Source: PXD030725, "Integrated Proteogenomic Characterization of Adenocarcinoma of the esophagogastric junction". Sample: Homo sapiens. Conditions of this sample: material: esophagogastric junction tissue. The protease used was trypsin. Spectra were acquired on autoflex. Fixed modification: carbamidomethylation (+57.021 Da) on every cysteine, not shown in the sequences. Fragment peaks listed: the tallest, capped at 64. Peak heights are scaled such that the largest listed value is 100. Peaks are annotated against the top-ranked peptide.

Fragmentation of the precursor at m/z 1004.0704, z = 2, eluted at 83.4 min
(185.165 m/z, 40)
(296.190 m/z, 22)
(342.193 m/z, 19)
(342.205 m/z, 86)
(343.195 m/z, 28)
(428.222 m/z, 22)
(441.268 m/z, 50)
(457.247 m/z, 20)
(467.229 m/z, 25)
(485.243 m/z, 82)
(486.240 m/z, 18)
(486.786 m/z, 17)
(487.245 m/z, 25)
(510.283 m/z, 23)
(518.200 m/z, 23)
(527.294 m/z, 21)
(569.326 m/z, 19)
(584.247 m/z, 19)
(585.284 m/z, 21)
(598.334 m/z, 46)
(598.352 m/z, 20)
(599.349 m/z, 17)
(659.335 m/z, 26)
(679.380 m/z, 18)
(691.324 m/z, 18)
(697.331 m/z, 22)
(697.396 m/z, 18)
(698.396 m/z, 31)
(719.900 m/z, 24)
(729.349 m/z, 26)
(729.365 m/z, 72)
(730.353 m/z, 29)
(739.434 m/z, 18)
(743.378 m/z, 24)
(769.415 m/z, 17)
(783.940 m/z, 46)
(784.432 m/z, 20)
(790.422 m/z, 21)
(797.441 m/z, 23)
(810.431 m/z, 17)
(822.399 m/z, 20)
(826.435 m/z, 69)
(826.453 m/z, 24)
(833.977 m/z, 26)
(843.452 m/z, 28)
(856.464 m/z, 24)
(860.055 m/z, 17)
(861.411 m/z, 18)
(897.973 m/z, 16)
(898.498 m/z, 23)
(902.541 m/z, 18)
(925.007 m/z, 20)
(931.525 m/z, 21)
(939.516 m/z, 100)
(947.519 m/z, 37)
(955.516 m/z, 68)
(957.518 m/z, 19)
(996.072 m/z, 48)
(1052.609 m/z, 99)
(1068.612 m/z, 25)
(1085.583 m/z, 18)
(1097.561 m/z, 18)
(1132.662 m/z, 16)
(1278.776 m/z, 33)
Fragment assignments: 428.222 y_4, 485.243 y_5, 598.334 y_6, 697.396 y_7, 826.435 y_8, 939.516 y_9, 1052.609 y_10, 1278.776 y_12, 719.900 y_13++, 783.940 y_14++, 897.973 y_16++, 947.519 y_17++, 342.205 b_3, 441.268 b_4, 569.326 b_5, 729.365 b_6, 955.516 b_8, 1068.612 b_9, 467.229 y_5-H2O, 679.380 y_7-H2O, 185.165 a_2
Putative IDs:
1. LVEVQCLLLLEVLGGSHK	99%
Modified residues: only the fixed ones
Formula: C90H155N23O26S
Calculated monoisotopic mass: 2006.1234 Da
Error: +1.4 ppm
Bonds covered: 13 of 17
Protein match: Stalled ribosome sensor GCN1 (GCN1, Q92616)
Position in protein: 142-159
Organism: Homo sapiens
Measured neutral mass: 2006.126 Da
Order taken from the database: G15-K18